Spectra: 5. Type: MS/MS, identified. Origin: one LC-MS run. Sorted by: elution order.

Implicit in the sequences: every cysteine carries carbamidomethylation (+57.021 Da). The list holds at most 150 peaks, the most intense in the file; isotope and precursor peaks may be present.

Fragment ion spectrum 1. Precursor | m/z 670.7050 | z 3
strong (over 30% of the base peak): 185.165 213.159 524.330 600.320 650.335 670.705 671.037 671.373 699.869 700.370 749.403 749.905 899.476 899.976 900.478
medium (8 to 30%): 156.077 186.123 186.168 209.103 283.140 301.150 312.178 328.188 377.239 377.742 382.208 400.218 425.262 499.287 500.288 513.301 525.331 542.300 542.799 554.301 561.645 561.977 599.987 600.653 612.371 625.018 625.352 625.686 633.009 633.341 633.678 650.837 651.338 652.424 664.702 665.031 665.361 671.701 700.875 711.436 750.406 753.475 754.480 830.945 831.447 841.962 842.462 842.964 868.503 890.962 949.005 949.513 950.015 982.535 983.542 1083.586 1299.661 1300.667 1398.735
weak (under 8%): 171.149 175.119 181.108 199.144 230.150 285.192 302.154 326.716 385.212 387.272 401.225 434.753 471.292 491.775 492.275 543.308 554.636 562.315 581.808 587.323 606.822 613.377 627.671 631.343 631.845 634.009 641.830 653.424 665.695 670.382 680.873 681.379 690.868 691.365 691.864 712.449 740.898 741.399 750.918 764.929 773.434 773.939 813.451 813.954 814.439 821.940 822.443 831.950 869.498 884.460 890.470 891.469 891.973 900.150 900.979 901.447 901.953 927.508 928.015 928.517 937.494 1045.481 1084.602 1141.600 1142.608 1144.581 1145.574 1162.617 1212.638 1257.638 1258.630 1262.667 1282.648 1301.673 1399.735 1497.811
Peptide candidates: {"IVDGKVVSETNDTKVLRH": 0.99}
Error: +1.3 ppm
Matched intensity: 84%
Observed mass: 2009.093 Da
Interpreted peaks:
156.077  y1
171.149  internal VV-CO
185.165  a2
186.123  internal GK
186.168  a2 13C
199.144  internal VV
213.159  b2
230.150  internal TK
285.192  internal GKV
301.150  internal DGK
302.154  internal DGK 13C
312.178  y2
326.716  y5++
328.188  b3
377.239  y6++
377.742  y6++ 13C
385.212  b4
400.218  internal VDGK
401.225  internal VDGK 13C
425.262  y3
434.753  y7++
491.775  y8++
492.275  y8++ 13C
513.301  b5
524.330  y4
525.331  y4 13C
542.300  y9++
542.799  y9++ 13C
561.645  y15+++
561.977  y15+++ 13C
562.315  y15+++ 13C2
599.987  y16+++
600.320  y16+++ 13C
600.653  y16+++ 13C2
606.822  y10++
612.371  b6
613.377  b6 13C
633.009  y17+++
633.341  y17+++ 13C
633.678  y17+++ 13C2
634.009  y17+++ 13C3
641.830  y11-NH3++
650.335  y11++
650.837  y11++ 13C
651.338  y11++ 13C2
652.424  y5
653.424  y5 13C
664.702  parent-H2O+++
665.031  parent-NH3+++
665.361  parent-NH3+++ 13C
665.695  parent-NH3+++ 13C2
670.705  parent+++
671.037  parent+++ 13C
671.373  parent+++ 13C2
671.701  parent+++ 13C3
690.868  y12-H2O++
691.365  y12-NH3++
691.864  y12-NH3++ 13C
699.869  y12++
700.370  y12++ 13C
700.875  y12++ 13C2
711.436  b7
740.898  y13-NH3++
741.399  y13-NH3++ 13C
749.403  y13++
749.905  y13++ 13C
750.406  y13++ 13C2
753.475  y6
754.480  y6 13C
813.451  y14++
813.954  y14++ 13C
841.962  y15++
842.462  y15++ 13C
842.964  y15++ 13C2
868.503  y7
890.470  y16-H2O++
890.962  y16-NH3++
891.469  y16-NH3++ 13C
891.973  y16-NH3++ 13C2
899.476  y16++
899.976  y16++ 13C
900.478  y16++ 13C2
900.979  y16++ 13C3
927.508  b9
928.015  b17++
928.517  b17++ 13C
949.005  y17++
949.513  y17++ 13C
950.015  y17++ 13C2
982.535  y8
983.542  y8 13C
1083.586  y9
1212.638  y10
1257.638  b12
1258.630  b12 13C
1282.648  y11-NH3
1299.661  y11
1300.667  y11 13C
1301.673  y11 13C2
1398.735  y12
1399.735  y12 13C
1497.811  y13

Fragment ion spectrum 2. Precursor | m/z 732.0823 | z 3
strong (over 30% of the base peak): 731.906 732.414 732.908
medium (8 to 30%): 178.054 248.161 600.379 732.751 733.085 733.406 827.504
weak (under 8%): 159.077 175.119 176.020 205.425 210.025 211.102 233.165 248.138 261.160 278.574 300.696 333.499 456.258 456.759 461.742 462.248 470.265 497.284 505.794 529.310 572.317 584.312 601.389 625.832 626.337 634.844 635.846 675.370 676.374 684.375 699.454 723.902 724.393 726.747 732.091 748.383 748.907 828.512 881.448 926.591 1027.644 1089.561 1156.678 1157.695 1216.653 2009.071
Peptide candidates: {"ASRKENGPVVETVQVPLSKR": 0.90}
Error: +1.0 ppm
Matched intensity: 24%
Observed mass: 2193.225 Da
Interpreted peaks:
159.077  b2
175.119  y1
300.696  y5++
461.742  b9-NH3++
470.265  b9++
505.794  y9-NH3++
572.317  b5
584.312  b11++
600.379  y5
625.832  b12-H2O++
626.337  b12-H2O++ 13C
634.844  b12++
675.370  b13-H2O++
684.375  b13++
699.454  y6
748.383  b14++
827.504  y7
828.512  y7 13C
926.591  y8
1027.644  y9
1156.678  y10

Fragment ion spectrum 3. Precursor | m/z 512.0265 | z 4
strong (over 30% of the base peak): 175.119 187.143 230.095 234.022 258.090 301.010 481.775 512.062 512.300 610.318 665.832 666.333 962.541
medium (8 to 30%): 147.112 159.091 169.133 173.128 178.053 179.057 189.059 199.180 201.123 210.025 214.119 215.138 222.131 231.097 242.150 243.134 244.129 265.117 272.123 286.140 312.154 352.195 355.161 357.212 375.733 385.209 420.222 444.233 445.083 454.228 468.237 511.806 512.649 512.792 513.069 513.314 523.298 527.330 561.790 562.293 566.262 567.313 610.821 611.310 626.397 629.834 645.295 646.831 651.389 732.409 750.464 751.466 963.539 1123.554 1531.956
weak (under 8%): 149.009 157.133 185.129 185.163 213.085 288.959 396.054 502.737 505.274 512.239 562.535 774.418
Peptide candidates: {"LGDVISIQPCPDVKYGKR": 0.99}
Error: -0.3 ppm
Matched intensity: 36%
Observed mass: 2044.077 Da
Interpreted peaks:
175.119  y1
272.123  internal GDV
286.140  b3
312.154  internal PDV
357.212  a4
375.733  y6++
385.209  b4
481.775  y8++
523.298  y4
561.790  y9++
562.293  y9++ 13C
567.313  b6-H2O
610.318  y10++
610.821  y10++ 13C
651.389  y5
665.832  y11-NH3++
666.333  y11-NH3++ 13C
750.464  y6
751.466  y6 13C
962.541  y8
963.539  y8 13C

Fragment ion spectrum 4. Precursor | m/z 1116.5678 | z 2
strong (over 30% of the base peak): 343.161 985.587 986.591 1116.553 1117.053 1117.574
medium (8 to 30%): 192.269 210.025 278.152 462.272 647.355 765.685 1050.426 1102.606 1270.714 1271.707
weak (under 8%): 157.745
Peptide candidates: {"AAAEVNQDYGLDPKIANAIMK": 0.90}
Error: -2.0 ppm
Matched intensity: 56%
Observed mass: 2231.121 Da
Interpreted peaks:
278.152  y2
343.161  b4
462.272  y4
647.355  y6
985.587  y9
986.591  y9 13C
1270.714  y12
1271.707  y12 13C

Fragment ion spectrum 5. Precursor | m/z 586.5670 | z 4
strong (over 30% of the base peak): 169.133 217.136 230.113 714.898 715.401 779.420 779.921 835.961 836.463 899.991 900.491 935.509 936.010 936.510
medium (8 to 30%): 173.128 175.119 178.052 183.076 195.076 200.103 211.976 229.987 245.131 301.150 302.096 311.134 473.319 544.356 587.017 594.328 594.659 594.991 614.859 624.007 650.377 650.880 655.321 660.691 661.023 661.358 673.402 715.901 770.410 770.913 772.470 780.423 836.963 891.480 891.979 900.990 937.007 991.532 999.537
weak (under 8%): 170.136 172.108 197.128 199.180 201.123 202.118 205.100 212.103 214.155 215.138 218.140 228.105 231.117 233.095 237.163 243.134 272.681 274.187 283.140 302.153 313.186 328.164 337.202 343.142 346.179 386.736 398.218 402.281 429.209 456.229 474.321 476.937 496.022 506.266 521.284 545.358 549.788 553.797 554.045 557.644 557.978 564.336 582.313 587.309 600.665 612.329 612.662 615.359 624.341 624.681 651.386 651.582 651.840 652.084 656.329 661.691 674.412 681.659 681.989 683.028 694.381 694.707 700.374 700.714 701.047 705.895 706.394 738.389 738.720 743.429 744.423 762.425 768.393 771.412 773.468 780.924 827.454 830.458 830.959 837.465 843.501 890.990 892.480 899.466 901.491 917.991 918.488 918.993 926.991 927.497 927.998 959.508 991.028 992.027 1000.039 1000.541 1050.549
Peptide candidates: {"LMTQAQLEEATRQAVEAAKVR": 0.99}
Error: +0.5 ppm
Matched intensity: 74%
Observed mass: 2342.239 Da
Interpreted peaks:
172.108  internal QA-CO
175.119  y1
200.103  internal QA
202.118  internal TQ-CO
205.100  internal MT-CO
212.103  internal TQ-H2O
215.138  internal LE-CO
217.136  a2
218.140  a2 13C
230.113  internal TQ
231.117  internal TQ 13C
233.095  internal MT
237.163  y4++
243.134  internal LE
245.131  b2
272.681  y5++
274.187  y2
283.140  internal TQA-H2O
301.150  internal TQA
302.153  internal TQA 13C
313.186  internal AQL
328.164  internal QAQ
337.202  y6++
346.179  b3
386.736  y7++
402.281  y3
429.209  internal TQAQ
456.229  b4-H2O
473.319  y4
474.321  y4 13C
476.937  y13+++
544.356  y5
545.358  y5 13C
557.644  y15+++
557.978  y15+++ 13C
564.336  y10++
582.313  parent-NH3++++
614.859  y11++
615.359  y11++ 13C
624.007  y17+++
624.341  y17+++ 13C
624.681  y17+++ 13C2
650.377  y12++
650.880  y12++ 13C
651.386  y12++ 13C2
655.321  b6-H2O
656.329  b6-H2O 13C
673.402  y6
700.374  y19+++
700.714  y19+++ 13C
701.047  y19+++ 13C2
705.895  y13-H2O++
706.394  y13-H2O++ 13C
714.898  y13++
715.401  y13++ 13C
715.901  y13++ 13C2
770.410  y14-H2O++
770.913  y14-H2O++ 13C
771.412  y14-H2O++ 13C2
772.470  y7
773.468  y7 13C
779.420  y14++
779.921  y14++ 13C
780.423  y14++ 13C2
780.924  y14++ 13C3
827.454  y15-NH3++
835.961  y15++
836.463  y15++ 13C
836.963  y15++ 13C2
837.465  y15++ 13C3
843.501  y8
890.990  y16-H2O++
891.480  y16-NH3++
891.979  y16-NH3++ 13C
892.480  y16-NH3++ 13C2
899.991  y16++
900.491  y16++ 13C
900.990  y16++ 13C2
901.491  y16++ 13C3
926.991  y17-NH3++
927.497  y17-NH3++ 13C
927.998  y17-NH3++ 13C2
935.509  y17++
936.010  y17++ 13C
936.510  y17++ 13C2
937.007  y17++ 13C3
991.028  y18-NH3++
991.532  y18-NH3++ 13C
992.027  y18-NH3++ 13C2
999.537  y18++
1000.039  y18++ 13C
1000.541  y18++ 13C2

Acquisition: Species in the dataset: Homo sapiens and Mus musculus. The peptides come from proteins digested with trypsin. Spectra were acquired on Q Exactive.